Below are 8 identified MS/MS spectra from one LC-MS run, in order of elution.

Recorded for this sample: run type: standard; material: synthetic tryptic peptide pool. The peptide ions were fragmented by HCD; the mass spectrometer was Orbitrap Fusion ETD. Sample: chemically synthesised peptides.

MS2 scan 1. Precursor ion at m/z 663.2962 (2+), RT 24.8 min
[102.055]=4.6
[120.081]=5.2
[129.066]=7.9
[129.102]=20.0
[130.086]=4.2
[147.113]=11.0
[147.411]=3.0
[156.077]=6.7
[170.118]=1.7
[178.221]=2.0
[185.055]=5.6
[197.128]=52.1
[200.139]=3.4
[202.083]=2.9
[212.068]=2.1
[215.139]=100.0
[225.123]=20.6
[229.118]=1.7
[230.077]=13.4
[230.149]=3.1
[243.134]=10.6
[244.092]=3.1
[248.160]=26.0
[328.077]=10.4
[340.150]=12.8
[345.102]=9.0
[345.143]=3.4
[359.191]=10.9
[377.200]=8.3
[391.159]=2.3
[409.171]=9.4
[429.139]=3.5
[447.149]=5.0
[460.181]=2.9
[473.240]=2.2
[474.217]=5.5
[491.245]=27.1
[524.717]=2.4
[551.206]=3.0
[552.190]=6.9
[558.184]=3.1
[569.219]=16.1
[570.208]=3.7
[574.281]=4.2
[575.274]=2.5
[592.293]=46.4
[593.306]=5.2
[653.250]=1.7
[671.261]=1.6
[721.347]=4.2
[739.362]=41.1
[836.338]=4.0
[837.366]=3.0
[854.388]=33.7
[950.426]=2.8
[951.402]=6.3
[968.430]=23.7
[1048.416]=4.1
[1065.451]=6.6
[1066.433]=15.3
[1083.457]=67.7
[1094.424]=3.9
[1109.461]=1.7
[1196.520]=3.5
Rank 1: EIDNDFTNETK
Assignment confidence: 0.99
Bond coverage: 9 of 10
Neutral mass: 1324.578 Da
Annotated peaks:
m/z 102.055: a1
m/z 120.081: imm. F
m/z 129.102: y1-H2O
m/z 130.086: y1-NH3
m/z 147.113: y1
m/z 202.083: DN-CO internal
m/z 215.139: a2
m/z 225.123: b2-H2O
m/z 229.118: ID internal
m/z 230.077: DN internal
m/z 230.149: y2-H2O
m/z 243.134: b2
m/z 244.092: NE internal
m/z 248.160: y2
m/z 340.150: b3-H2O
m/z 345.102: DND internal
m/z 345.143: TNE internal
m/z 359.191: y3-H2O
m/z 377.200: y3
m/z 473.240: y4-H2O
m/z 474.217: y4-NH3
m/z 491.245: y4
m/z 569.219: b5-H2O
m/z 570.208: b5-NH3
m/z 574.281: y5-H2O
m/z 592.293: y5
m/z 593.306: y5 isotope
m/z 721.347: y6-H2O
m/z 739.362: y6
m/z 837.366: y7-NH3
m/z 854.388: y7
m/z 950.426: y8-H2O
m/z 951.402: y8-NH3
m/z 968.430: y8
m/z 1065.451: y9-H2O
m/z 1066.433: y9-NH3
m/z 1083.457: y9

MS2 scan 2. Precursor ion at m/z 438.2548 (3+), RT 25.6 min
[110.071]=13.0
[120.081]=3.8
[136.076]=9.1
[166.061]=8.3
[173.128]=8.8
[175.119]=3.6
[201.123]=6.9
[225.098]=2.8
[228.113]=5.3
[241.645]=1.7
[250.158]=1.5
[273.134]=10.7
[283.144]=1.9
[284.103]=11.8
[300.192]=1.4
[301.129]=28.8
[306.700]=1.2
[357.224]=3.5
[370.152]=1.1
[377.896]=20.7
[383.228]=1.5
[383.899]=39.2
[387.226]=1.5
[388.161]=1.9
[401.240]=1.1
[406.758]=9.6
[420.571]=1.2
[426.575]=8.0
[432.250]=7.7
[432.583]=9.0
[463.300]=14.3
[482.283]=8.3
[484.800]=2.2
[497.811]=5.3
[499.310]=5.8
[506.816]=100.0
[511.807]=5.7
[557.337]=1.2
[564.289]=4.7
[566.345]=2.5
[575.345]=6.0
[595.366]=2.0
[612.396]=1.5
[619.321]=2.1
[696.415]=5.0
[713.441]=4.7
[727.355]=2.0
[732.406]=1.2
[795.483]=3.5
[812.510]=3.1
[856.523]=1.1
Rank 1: YHSIVTLPRAR
Assignment confidence: 0.99
Bond coverage: 8 of 10
Neutral mass: 1311.743 Da
Annotated peaks:
m/z 110.071: imm. H
m/z 136.076: imm. Y
m/z 173.128: SI-CO internal
m/z 175.119: y1
m/z 201.123: SI internal
m/z 225.098: HS internal
m/z 241.645: y4-NH3++
m/z 250.158: y4++
m/z 273.134: a2
m/z 300.192: SIV internal
m/z 301.129: b2
m/z 306.700: y5++
m/z 357.224: y6++
m/z 370.152: b3-H2O
m/z 383.899: y10+++
m/z 388.161: b3
m/z 401.240: SIVT internal
m/z 406.758: y7++
m/z 432.250: parent-H2O+++
m/z 432.583: parent-NH3+++
m/z 463.300: y8++
m/z 482.283: y4-NH3
m/z 497.811: y9-H2O++
m/z 499.310: y4
m/z 506.816: y9++
m/z 566.345: y10-H2O++
m/z 575.345: y10++
m/z 595.366: y5-NH3
m/z 612.396: y5
m/z 696.415: y6-NH3
m/z 713.441: y6
m/z 795.483: y7-NH3
m/z 812.510: y7

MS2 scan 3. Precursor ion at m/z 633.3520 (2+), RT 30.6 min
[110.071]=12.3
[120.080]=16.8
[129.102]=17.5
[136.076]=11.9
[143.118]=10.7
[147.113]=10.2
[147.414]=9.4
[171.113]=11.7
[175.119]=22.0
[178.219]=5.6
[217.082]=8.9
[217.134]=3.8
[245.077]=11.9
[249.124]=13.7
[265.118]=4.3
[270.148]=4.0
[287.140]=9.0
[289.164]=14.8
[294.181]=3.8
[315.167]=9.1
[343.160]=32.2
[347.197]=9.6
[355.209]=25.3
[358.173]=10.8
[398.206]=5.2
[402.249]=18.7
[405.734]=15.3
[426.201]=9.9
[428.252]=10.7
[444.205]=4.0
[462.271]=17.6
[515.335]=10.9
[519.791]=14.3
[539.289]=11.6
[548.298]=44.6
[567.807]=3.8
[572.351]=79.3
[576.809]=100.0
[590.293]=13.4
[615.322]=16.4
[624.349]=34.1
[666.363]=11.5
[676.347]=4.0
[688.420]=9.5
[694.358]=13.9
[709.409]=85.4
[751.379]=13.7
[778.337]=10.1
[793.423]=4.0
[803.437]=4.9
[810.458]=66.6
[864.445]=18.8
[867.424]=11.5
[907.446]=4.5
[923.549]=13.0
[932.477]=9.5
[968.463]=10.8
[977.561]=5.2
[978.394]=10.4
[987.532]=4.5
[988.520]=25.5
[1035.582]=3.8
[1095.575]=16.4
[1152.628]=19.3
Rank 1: IGGDLTHGIINR
Assignment confidence: 0.99
Bond coverage: 11 of 11
Neutral mass: 1264.689 Da
Annotated peaks:
m/z 110.071: imm. H
m/z 143.118: a2
m/z 171.113: b2
m/z 175.119: y1
m/z 289.164: y2
m/z 315.167: a4
m/z 343.160: b4
m/z 355.209: y6++
m/z 402.249: y3
m/z 405.734: y7++
m/z 462.271: y8++
m/z 515.335: y4
m/z 519.791: y9++
m/z 539.289: b6-H2O
m/z 548.298: y10++
m/z 567.807: y11-H2O++
m/z 572.351: y5
m/z 576.809: y11++
m/z 624.349: parent-H2O++
m/z 666.363: a7
m/z 676.347: b7-H2O
m/z 694.358: b7
m/z 709.409: y6
m/z 751.379: b8
m/z 793.423: y7-NH3
m/z 810.458: y7
m/z 864.445: b9
m/z 923.549: y8
m/z 977.561: b10
m/z 1095.575: y10
m/z 1152.628: y11

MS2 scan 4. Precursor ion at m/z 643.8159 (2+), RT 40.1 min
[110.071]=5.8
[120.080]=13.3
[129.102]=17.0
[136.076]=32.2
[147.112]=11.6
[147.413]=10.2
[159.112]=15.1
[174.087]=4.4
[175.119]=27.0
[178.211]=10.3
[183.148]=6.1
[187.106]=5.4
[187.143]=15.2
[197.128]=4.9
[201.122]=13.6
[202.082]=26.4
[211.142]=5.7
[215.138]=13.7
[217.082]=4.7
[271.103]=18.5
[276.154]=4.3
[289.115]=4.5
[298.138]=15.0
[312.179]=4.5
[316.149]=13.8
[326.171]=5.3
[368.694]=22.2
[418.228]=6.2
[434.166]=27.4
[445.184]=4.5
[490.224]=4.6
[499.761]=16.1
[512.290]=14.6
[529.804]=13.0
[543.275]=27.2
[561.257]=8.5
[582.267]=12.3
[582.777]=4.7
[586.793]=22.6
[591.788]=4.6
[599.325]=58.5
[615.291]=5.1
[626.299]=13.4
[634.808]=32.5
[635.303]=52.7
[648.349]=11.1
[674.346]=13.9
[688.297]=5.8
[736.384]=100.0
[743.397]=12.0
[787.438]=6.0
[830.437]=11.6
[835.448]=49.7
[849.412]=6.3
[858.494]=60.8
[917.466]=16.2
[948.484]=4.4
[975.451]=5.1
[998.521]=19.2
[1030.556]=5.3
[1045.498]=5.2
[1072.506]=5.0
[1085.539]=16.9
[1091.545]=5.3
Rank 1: NSSYVHSSLHR
Assignment confidence: 0.99
Bond coverage: 9 of 10
Neutral mass: 1285.617 Da
Annotated peaks:
m/z 110.071: imm. H
m/z 136.076: imm. Y
m/z 174.087: a2
m/z 175.119: y1
m/z 201.122: SL internal
m/z 202.082: b2
m/z 271.103: b3-H2O
m/z 289.115: b3
m/z 312.179: y2
m/z 368.694: y6++
m/z 418.228: y7++
m/z 434.166: b4-H2O
m/z 499.761: y8++
m/z 512.290: y4
m/z 543.275: y9++
m/z 586.793: y10++
m/z 599.325: y5
m/z 634.808: parent-H2O++
m/z 635.303: parent-NH3++
m/z 688.297: b6
m/z 736.384: y6
m/z 835.448: y7
m/z 975.451: b9
m/z 998.521: y8
m/z 1085.539: y9

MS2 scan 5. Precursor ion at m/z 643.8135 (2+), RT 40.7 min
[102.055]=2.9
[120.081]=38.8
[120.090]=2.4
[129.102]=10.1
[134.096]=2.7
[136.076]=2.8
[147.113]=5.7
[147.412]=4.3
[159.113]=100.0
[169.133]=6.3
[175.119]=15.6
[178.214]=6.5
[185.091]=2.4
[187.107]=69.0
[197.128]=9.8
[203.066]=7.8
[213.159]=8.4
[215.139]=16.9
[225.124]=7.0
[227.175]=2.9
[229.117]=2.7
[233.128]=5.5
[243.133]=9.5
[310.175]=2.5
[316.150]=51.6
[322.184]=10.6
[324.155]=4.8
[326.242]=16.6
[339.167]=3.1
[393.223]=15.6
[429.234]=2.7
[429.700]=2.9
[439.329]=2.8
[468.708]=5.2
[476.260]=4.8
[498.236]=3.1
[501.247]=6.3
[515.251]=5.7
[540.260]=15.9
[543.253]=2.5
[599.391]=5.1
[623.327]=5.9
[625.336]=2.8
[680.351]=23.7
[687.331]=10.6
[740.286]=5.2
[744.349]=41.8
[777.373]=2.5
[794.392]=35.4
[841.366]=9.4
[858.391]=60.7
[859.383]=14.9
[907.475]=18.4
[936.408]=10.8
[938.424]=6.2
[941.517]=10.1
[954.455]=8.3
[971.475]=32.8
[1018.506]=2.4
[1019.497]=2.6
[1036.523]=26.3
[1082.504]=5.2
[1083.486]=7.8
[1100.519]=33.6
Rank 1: SVELNGFM[+15.9949]AFR
Assignment confidence: 0.99
Bond coverage: 9 of 10
Neutral mass: 1285.612 Da
Annotated peaks:
m/z 102.055: imm. E
m/z 120.081: imm. F
m/z 159.113: a2
m/z 175.119: y1
m/z 187.107: b2
m/z 215.139: EL-CO internal
m/z 225.124: EL-H2O internal
m/z 229.117: VE internal
m/z 243.133: EL internal
m/z 316.150: b3
m/z 322.184: y2
m/z 393.223: y3
m/z 429.234: b4
m/z 429.700: y7++
m/z 476.260: y4-CH4SO
m/z 540.260: y4
m/z 623.327: y5-CH4SO
m/z 680.351: y6-CH4SO
m/z 687.331: y5
m/z 744.349: y6
m/z 794.392: y7-CH4SO
m/z 841.366: y7-NH3
m/z 858.391: y7
m/z 859.383: y7 isotope
m/z 907.475: y8-CH4SO
m/z 954.455: y8-NH3
m/z 971.475: y8
m/z 1036.523: y9-CH4SO
m/z 1082.504: y9-H2O
m/z 1083.486: y9-NH3
m/z 1100.519: y9

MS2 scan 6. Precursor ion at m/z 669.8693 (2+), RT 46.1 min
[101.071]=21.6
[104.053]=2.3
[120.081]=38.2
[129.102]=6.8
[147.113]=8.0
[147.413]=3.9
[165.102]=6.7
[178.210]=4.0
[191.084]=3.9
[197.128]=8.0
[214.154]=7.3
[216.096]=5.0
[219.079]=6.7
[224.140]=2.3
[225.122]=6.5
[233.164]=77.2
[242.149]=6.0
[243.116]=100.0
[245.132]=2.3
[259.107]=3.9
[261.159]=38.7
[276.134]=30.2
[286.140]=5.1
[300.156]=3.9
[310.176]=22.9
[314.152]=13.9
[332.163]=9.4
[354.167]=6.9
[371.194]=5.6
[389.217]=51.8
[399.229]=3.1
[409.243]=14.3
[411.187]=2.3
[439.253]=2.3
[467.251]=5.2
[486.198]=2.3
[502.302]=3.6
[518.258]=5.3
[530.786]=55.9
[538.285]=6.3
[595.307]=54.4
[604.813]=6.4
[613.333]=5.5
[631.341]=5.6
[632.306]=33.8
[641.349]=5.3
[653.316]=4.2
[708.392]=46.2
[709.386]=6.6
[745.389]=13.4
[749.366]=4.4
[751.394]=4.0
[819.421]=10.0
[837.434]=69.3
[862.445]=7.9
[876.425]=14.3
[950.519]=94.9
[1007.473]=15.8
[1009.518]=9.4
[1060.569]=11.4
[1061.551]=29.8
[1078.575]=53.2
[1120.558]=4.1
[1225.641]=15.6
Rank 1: IFQLEIGEVYK
Assignment confidence: 0.99
Bond coverage: 10 of 10
Neutral mass: 1337.724 Da
Annotated peaks:
m/z 101.071: imm. Q
m/z 120.081: imm. F
m/z 129.102: y1-H2O
m/z 147.113: y1
m/z 214.154: QL-CO internal
m/z 233.164: a2
m/z 242.149: QL internal
m/z 261.159: b2
m/z 276.134: FQ internal
m/z 286.140: GEV internal
m/z 300.156: EIG internal
m/z 310.176: y2
m/z 371.194: QLE internal
m/z 389.217: b3
m/z 399.229: IGEV internal
m/z 409.243: y3
m/z 467.251: y8-NH3++
m/z 502.302: b4
m/z 518.258: FQLE internal
m/z 530.786: y9-H2O++
m/z 538.285: y4
m/z 595.307: y5
m/z 604.813: y10-NH3++
m/z 631.341: b5
m/z 708.392: y6
m/z 709.386: y6 isotope
m/z 819.421: y7-H2O
m/z 837.434: y7
m/z 950.519: y8
m/z 1060.569: y9-H2O
m/z 1061.551: y9-NH3
m/z 1078.575: y9
m/z 1225.641: y10
Further peaks fit a co-eluting peptide: MSIMMLPMEQK, charge 2, m/z 669.82; its peaks: b2 219.079, b3 332.163, y5 632.306, y6 745.389, y7 876.425, y8 1007.473, y9 1120.558

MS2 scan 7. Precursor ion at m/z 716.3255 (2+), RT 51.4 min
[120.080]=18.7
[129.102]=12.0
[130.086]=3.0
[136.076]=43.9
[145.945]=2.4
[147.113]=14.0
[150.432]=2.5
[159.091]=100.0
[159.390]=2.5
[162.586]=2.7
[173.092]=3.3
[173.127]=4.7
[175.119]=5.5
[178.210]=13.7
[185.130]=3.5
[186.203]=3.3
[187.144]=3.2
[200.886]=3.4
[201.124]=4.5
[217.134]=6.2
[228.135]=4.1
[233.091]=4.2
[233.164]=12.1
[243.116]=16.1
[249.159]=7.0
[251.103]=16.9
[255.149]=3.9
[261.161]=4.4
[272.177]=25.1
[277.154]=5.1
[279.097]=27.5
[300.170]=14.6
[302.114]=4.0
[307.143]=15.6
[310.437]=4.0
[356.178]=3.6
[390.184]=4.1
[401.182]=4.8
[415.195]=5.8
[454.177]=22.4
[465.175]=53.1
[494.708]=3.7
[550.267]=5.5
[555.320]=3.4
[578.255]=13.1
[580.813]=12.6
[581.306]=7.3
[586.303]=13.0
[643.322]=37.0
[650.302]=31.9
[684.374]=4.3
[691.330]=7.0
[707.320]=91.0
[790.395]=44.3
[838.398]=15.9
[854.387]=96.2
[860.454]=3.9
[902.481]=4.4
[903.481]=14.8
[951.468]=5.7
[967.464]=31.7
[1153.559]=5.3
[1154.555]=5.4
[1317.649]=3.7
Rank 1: YDWLFGPVM[+15.9949]C[+57.0215]K
Assignment confidence: 0.99
Bond coverage: 8 of 10
Neutral mass: 1430.636 Da
Annotated peaks:
m/z 120.080: imm. F
m/z 129.102: y1-H2O
m/z 130.086: y1-NH3
m/z 136.076: imm. Y
m/z 147.113: y1
m/z 159.091: imm. W
m/z 233.164: LF-CO internal
m/z 251.103: a2
m/z 261.161: LF internal
m/z 272.177: WL-CO internal
m/z 279.097: b2
m/z 300.170: WL internal
m/z 302.114: DW internal
m/z 307.143: y2
m/z 390.184: y3-CH4SO
m/z 401.182: GPVM[+15.9949] internal
m/z 415.195: DWL internal
m/z 454.177: y3
m/z 465.175: b3
m/z 550.267: a4
m/z 578.255: b4
m/z 586.303: y5-CH4SO
m/z 643.322: y6-CH4SO
m/z 650.302: y5
m/z 707.320: y6
m/z 790.395: y7-CH4SO
m/z 854.387: y7
m/z 903.481: y8-CH4SO
m/z 967.464: y8
m/z 1153.559: y9
m/z 1154.555: y9 isotope

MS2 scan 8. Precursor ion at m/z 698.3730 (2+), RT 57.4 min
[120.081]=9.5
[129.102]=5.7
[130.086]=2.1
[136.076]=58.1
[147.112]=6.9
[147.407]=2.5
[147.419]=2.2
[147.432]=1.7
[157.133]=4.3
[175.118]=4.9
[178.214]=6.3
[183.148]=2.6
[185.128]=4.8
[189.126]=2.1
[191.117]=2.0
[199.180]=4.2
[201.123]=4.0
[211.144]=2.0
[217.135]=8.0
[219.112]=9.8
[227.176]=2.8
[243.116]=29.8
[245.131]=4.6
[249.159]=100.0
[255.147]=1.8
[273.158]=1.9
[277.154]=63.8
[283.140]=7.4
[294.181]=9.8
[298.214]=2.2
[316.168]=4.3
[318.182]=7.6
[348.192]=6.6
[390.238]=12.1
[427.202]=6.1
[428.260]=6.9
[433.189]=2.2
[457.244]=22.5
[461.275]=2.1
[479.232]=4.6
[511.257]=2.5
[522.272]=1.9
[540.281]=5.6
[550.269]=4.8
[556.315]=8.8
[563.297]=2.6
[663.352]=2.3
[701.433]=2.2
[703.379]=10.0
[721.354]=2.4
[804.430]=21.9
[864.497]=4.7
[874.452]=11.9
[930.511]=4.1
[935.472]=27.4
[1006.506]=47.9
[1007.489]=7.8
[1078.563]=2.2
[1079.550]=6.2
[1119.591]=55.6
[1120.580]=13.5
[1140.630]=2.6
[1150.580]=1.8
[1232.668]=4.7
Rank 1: YLLAMTFVYFK
Assignment confidence: 0.99
Bond coverage: 10 of 10
Neutral mass: 1394.731 Da
Annotated peaks:
m/z 120.081: imm. F
m/z 129.102: y1-H2O
m/z 130.086: y1-NH3
m/z 136.076: imm. Y
m/z 147.112: y1
m/z 157.133: LA-CO internal
m/z 185.128: LA internal
m/z 199.180: LL-CO internal
m/z 227.176: LL internal
m/z 249.159: a2
m/z 277.154: b2
m/z 294.181: y2
m/z 298.214: LLA internal
m/z 316.168: LAM internal
m/z 348.192: TFV internal
m/z 390.238: b3
m/z 457.244: y3
m/z 461.275: b4
m/z 479.232: MTFV internal
m/z 511.257: TFVY internal
m/z 556.315: y4
m/z 703.379: y5
m/z 804.430: y6
m/z 935.472: y7
m/z 1006.506: y8
m/z 1119.591: y9
m/z 1120.580: y9 isotope
m/z 1232.668: y10